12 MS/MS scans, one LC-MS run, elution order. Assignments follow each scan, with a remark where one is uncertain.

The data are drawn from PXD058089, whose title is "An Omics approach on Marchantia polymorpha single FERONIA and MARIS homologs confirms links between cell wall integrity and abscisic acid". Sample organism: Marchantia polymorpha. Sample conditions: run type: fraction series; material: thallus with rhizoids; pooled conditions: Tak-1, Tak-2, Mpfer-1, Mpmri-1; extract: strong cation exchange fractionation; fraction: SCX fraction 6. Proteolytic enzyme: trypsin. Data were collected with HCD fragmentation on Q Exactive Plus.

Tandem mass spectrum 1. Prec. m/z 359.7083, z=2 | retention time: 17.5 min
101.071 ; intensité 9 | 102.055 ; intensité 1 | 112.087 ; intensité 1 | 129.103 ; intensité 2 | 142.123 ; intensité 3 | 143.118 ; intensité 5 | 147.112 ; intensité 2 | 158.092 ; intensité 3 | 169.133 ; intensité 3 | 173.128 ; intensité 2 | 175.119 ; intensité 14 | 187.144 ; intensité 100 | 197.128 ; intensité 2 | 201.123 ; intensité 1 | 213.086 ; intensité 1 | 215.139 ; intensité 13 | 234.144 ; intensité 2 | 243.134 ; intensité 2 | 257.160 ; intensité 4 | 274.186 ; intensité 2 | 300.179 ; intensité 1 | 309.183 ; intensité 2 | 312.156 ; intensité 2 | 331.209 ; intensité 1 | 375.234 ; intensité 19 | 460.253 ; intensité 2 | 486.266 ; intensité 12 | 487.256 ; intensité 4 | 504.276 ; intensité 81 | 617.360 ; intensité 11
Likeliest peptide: unidentified
Precursor neutral mass: 717.402 Da

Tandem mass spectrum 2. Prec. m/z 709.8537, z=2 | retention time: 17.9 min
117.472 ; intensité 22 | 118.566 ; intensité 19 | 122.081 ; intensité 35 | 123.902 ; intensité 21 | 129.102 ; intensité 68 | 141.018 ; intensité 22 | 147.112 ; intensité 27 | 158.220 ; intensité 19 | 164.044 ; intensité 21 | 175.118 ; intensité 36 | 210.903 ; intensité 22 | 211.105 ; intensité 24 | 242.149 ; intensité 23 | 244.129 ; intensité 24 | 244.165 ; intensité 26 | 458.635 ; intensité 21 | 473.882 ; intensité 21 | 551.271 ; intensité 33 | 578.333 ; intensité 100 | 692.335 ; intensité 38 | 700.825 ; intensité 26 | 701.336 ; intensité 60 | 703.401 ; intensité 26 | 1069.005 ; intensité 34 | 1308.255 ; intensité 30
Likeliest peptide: no reliable match
Precursor neutral mass: 1417.693 Da

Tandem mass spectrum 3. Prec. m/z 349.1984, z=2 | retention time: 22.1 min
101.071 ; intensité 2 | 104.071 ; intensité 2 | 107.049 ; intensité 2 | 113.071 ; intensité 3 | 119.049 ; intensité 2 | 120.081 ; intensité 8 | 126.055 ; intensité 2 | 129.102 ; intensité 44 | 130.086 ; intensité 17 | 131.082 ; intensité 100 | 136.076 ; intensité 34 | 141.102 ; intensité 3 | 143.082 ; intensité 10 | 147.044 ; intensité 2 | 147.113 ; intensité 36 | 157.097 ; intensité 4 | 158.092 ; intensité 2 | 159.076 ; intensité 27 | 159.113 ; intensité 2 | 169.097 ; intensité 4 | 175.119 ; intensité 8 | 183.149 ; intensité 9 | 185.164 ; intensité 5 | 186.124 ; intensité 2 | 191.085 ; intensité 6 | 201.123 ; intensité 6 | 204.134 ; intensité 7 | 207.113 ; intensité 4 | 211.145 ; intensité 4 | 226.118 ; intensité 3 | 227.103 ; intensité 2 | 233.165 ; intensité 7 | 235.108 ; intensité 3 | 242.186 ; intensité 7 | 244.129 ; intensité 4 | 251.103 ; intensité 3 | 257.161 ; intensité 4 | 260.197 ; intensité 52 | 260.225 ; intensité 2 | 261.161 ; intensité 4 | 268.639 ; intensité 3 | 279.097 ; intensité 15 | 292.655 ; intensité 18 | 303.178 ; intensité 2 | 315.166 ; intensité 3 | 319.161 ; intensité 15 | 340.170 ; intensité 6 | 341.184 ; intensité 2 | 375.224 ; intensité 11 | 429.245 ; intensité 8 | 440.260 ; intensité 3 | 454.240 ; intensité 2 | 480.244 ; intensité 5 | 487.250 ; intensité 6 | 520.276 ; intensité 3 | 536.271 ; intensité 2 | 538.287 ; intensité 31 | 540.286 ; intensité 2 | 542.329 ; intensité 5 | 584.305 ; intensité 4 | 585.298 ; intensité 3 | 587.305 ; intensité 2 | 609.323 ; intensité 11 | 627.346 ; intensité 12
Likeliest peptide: no reliable match
Precursor neutral mass: 696.382 Da

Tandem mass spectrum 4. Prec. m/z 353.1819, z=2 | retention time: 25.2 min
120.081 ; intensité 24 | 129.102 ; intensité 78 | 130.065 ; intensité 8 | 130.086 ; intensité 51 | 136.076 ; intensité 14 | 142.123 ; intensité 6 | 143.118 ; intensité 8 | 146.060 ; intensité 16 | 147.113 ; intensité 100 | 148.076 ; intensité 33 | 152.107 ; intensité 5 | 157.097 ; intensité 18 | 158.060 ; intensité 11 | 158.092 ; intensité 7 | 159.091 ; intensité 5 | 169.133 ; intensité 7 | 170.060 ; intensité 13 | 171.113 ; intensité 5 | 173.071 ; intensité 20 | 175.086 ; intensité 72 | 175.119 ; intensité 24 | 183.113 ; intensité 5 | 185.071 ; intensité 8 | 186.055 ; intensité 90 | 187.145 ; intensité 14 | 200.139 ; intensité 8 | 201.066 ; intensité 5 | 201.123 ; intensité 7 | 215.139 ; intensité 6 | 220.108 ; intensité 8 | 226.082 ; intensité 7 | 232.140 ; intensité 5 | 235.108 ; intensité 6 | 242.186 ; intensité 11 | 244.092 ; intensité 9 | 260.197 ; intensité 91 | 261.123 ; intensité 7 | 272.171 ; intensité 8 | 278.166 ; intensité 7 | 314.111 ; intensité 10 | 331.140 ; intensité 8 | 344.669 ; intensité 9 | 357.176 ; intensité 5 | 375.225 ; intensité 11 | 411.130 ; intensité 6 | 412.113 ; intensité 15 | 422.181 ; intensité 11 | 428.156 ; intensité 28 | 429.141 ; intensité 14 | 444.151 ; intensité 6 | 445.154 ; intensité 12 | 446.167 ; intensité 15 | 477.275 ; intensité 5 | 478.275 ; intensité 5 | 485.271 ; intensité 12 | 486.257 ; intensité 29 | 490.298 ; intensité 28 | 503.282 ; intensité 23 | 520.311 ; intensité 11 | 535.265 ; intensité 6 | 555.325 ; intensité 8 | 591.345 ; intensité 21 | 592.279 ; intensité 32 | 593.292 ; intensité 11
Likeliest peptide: AMAGDIK
Conf.: low, 55%
Lower-ranked matches: anything else (low, 45%)
Precursor neutral mass: 704.349 Da
Labelled peaks: 129.102 -> y1-H2O; 130.086 -> y1-NH3; 147.113 -> y1; 185.071 -> b2-H2O; 242.186 -> y2-H2O; 244.092 -> internal AGD; 260.197 -> y2; 331.140 -> b4; 344.669 -> p-NH3^2; 357.176 -> internal AGDI; 375.225 -> y3; 428.156 -> b5-H2O; 446.167 -> b5; 485.271 -> y5-H2O; 486.257 -> y5-NH3; 503.282 -> y5

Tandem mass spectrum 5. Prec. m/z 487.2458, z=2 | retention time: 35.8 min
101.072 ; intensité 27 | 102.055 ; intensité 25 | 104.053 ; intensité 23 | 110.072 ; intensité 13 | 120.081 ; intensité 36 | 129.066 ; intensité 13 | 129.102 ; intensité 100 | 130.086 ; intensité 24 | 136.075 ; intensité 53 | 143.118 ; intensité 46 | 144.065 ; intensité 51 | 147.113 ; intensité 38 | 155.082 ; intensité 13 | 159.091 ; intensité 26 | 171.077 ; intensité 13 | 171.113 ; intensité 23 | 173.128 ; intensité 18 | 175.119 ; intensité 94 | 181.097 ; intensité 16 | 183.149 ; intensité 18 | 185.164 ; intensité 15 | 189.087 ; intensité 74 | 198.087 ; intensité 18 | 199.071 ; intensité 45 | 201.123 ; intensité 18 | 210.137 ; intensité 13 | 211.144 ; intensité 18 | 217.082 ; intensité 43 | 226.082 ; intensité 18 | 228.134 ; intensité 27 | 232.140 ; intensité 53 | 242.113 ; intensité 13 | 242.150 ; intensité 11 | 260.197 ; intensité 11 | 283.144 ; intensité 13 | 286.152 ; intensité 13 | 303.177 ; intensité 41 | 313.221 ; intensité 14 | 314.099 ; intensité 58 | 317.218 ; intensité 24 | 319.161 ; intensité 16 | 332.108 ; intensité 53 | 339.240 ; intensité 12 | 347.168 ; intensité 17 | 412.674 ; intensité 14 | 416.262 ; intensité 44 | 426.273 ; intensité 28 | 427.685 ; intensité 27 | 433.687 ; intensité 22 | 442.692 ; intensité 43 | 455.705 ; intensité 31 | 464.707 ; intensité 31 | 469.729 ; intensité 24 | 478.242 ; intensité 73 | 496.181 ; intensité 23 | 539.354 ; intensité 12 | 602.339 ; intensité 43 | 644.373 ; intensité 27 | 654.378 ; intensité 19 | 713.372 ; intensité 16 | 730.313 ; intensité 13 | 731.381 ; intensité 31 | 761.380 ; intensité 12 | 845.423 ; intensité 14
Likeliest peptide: QNEWIQR
Conf.: high, 98%
Monoisotopic mass: 972.4777 Da; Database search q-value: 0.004; Precursor neutral mass: 972.477 Da
Labelled peaks: 101.072 -> a1; 102.055 -> immonium E; 159.091 -> immonium W; 175.119 -> y1; 226.082 -> b2-NH3; 286.152 -> y2-NH3; 303.177 -> y2; 416.262 -> y3; 478.242 -> p-H2O^2; 602.339 -> y4; 713.372 -> y5-H2O; 731.381 -> y5; 845.423 -> y6

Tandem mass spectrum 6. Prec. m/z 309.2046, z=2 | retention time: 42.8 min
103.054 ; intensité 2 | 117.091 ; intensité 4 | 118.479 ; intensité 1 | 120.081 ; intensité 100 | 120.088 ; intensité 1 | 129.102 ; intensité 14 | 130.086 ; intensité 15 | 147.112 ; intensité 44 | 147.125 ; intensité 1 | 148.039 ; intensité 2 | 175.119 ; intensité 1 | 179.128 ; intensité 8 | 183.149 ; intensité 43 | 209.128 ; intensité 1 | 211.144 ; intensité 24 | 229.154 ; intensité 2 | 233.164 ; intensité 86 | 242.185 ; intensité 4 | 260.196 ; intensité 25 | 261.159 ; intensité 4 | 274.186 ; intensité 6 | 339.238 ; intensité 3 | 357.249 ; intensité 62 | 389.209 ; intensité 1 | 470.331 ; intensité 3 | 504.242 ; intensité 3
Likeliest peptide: unknown
Precursor neutral mass: 616.395 Da

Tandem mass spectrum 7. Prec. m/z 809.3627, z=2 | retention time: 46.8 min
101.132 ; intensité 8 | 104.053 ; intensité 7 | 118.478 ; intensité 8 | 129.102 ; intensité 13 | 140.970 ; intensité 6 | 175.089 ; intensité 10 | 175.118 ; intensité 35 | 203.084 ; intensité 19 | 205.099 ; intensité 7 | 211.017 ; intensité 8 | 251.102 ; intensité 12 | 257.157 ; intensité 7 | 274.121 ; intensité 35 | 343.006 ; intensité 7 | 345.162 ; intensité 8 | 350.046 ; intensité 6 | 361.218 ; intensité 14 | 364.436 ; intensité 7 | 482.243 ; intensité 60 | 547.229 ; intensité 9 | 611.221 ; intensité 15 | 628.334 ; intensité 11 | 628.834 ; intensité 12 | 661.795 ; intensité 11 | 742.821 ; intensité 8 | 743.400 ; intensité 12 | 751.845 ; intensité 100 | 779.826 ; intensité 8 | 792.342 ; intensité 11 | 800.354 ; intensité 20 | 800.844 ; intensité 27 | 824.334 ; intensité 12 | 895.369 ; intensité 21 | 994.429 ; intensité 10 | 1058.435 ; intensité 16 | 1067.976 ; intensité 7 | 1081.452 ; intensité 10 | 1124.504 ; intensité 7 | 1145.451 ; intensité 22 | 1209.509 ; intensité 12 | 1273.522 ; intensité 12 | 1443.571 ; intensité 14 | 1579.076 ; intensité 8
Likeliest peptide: unassigned
Precursor neutral mass: 1616.711 Da

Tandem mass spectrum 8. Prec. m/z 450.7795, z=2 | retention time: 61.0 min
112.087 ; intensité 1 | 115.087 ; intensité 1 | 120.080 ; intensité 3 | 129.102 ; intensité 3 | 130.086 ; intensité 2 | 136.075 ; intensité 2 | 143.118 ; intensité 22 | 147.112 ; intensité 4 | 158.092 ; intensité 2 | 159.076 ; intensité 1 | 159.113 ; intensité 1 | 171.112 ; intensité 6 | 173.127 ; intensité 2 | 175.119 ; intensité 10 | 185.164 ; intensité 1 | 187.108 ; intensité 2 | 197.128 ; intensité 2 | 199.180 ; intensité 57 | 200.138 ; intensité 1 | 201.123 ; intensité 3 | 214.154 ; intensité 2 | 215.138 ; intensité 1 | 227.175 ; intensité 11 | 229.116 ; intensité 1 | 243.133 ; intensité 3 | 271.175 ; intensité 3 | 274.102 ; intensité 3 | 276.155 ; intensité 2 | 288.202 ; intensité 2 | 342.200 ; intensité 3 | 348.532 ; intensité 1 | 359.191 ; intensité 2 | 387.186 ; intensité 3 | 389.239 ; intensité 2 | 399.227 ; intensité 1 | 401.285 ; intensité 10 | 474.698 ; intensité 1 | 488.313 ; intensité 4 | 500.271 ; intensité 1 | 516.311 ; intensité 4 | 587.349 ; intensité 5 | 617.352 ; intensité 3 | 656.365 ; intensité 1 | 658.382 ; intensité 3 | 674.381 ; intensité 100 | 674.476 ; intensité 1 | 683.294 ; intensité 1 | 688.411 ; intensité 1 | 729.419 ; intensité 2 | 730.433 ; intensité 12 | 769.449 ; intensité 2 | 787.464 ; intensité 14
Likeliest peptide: IISADIIR
Conf.: high, 98%
Monoisotopic mass: 899.5440 Da; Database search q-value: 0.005; Precursor neutral mass: 899.544 Da
Labelled peaks: 112.087 -> immonium R-NH3; 158.092 -> y1-NH3; 159.076 -> internal SA; 173.127 -> internal IS-CO; 175.119 -> y1; 199.180 -> a2; 201.123 -> internal IS; 227.175 -> b2; 229.116 -> internal DI; 271.175 -> y2-NH3; 274.102 -> internal SAD; 288.202 -> y2; 342.200 -> internal DII; 387.186 -> internal ISAD; 401.285 -> y3; 500.271 -> b5; 516.311 -> y4; 587.349 -> y5; 656.365 -> y6-H2O; 674.381 -> y6; 769.449 -> y7-H2O; 787.464 -> y7

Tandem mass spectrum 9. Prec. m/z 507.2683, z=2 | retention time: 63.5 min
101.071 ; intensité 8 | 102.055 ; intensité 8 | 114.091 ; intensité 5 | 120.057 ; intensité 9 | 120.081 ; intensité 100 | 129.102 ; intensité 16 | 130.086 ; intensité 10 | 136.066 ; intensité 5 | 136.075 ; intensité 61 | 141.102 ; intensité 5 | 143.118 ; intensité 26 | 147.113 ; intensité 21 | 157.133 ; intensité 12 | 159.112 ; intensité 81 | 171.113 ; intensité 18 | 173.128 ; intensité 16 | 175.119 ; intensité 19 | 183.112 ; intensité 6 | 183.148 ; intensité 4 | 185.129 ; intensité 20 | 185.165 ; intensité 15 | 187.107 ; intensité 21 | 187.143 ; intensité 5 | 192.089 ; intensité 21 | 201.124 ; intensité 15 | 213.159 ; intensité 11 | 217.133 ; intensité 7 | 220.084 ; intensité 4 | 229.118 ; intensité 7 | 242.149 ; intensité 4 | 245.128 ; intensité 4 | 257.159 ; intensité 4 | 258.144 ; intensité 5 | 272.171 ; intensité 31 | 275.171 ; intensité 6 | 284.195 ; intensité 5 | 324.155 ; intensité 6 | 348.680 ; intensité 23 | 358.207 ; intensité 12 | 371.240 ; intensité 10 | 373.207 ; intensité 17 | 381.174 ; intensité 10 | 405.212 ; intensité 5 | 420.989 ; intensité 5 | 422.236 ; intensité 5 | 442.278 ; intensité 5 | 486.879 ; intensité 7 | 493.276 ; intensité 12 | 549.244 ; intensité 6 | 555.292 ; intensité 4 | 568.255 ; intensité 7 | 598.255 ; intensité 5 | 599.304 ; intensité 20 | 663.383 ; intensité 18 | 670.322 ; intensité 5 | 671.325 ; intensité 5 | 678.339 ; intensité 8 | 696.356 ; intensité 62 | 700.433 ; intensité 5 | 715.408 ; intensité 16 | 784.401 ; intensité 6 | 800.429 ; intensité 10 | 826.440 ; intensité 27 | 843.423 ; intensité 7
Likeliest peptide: GLFPPEPEK
Conf.: fairly high, 85%
Lower-ranked matches: anything else (very low, 15%)
Monoisotopic mass: 1012.5229 Da; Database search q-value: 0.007; Precursor neutral mass: 1012.522 Da
Labelled peaks: 102.055 -> immonium E; 120.081 -> immonium F; 129.102 -> y1-H2O; 130.086 -> y1-NH3; 143.118 -> a2; 147.113 -> y1; 171.113 -> b2; 258.144 -> y2-H2O; 324.155 -> internal PPE; 348.680 -> y6^2; 373.207 -> y3; 599.304 -> y5; 678.339 -> y6-H2O; 696.356 -> y6; 843.423 -> y7

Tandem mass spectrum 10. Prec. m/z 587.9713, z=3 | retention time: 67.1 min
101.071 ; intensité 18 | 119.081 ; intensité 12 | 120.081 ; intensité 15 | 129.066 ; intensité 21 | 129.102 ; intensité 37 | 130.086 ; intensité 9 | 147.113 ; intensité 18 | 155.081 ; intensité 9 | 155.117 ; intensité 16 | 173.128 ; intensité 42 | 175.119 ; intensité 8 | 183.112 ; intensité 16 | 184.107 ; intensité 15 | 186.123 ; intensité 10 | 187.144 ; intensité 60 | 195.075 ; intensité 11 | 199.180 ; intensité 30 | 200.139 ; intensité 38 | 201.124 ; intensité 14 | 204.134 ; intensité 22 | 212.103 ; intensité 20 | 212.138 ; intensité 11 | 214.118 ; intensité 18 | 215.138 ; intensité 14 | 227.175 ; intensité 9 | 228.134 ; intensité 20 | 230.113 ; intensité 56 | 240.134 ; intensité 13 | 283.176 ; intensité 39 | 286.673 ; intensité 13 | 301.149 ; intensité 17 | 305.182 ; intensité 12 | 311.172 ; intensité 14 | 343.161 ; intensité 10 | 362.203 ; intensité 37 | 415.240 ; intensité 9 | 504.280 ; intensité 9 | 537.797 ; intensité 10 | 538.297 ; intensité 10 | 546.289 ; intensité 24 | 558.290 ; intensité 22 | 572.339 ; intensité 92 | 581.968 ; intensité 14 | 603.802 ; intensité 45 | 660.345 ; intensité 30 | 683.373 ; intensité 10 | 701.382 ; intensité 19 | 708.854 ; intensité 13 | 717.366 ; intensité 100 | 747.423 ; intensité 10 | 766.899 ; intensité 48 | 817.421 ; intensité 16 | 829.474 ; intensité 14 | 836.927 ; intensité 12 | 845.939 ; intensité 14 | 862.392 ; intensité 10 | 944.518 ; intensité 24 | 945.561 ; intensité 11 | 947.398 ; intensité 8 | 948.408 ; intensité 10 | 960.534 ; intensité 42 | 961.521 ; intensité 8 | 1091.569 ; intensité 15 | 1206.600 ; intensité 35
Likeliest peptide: no confident match
Precursor neutral mass: 1760.892 Da

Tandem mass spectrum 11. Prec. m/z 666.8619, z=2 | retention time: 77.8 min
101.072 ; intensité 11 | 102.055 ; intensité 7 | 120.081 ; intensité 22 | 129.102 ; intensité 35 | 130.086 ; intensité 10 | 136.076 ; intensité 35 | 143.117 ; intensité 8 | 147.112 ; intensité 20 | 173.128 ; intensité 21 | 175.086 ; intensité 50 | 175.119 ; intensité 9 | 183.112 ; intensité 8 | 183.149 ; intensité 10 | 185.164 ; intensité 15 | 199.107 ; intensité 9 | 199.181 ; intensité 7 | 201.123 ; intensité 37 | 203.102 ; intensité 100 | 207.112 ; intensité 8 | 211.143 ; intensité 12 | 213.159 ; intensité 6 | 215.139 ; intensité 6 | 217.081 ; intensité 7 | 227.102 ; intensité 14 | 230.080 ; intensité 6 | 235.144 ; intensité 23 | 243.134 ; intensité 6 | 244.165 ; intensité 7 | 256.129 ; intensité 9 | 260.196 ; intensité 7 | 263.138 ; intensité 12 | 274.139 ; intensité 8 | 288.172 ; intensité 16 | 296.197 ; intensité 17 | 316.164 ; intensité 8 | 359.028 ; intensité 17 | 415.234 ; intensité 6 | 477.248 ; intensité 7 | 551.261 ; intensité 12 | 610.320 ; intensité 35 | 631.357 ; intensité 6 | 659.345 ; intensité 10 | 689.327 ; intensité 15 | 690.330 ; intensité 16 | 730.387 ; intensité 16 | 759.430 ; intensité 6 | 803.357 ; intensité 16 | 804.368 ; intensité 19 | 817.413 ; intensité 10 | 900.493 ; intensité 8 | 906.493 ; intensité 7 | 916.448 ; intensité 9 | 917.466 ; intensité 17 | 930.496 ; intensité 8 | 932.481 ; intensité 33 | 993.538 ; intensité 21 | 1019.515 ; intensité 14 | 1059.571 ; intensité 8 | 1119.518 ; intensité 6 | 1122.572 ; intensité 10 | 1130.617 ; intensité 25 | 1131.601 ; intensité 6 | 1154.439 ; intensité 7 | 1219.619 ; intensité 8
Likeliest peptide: LSLSPPHVIDAPS
Conf.: medium, 80%
Lower-ranked matches: LPESFGNLSQLK (very low, 5%); anything else (very low, 15%)
Precursor neutral mass: 1331.709 Da
Labelled peaks (best match): 173.128 -> a2; 183.112 -> b2-H2O; 201.123 -> b2; 203.102 -> y2; 256.129 -> y3-H2O; 274.139 -> y3; 296.197 -> b3-H2O; 610.320 -> y12^2; 659.345 -> internal PPHVID; 817.413 -> y8-H2O; 932.481 -> y9; 1019.515 -> y10; 1059.571 -> b10; 1130.617 -> b11; 1219.619 -> y12

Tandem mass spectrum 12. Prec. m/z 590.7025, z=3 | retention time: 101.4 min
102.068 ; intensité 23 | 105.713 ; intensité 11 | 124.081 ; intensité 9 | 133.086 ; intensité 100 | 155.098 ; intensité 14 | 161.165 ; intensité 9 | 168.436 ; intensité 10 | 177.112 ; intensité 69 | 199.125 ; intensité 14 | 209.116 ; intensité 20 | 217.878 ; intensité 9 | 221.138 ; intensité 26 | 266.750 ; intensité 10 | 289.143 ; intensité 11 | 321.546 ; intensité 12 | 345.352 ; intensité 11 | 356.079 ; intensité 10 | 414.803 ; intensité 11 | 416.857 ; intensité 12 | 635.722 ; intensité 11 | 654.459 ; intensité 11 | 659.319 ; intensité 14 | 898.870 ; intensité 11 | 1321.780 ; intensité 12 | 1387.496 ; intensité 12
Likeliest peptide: unidentified
Precursor neutral mass: 1769.086 Da